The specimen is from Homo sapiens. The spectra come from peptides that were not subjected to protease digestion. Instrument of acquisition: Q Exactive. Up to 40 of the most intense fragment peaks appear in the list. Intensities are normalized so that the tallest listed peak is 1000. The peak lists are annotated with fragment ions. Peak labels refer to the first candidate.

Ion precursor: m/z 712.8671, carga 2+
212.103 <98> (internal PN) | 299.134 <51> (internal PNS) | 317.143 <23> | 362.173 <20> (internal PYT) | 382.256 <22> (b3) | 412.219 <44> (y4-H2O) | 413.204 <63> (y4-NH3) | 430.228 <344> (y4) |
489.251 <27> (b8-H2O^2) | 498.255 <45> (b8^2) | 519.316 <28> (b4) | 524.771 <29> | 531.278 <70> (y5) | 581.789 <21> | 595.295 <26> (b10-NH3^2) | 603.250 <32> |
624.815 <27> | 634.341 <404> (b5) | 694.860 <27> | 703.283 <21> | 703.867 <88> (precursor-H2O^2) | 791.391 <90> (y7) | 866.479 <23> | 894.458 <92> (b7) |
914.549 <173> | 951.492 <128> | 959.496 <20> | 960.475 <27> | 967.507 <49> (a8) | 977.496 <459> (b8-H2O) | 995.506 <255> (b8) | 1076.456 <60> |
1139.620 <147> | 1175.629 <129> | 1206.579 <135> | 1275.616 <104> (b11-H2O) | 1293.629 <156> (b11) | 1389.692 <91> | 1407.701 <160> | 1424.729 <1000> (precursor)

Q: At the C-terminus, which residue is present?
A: L/I, that is, leucine or isoleucine.

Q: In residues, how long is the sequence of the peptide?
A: Length: 12 residues.

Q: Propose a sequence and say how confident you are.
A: KPRHDPYTPNSL - almost certain

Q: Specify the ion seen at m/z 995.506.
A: m/z 995.506 = b8; the first 8 residues (KPRHDPYT), charge 1+.

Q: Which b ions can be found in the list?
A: b3, b4, b5, b7, b8 and b11.

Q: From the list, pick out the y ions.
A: y4, y5 and y7.

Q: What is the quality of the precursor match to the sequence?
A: Theoretical m/z 712.8677; mass error -0.8 ppm.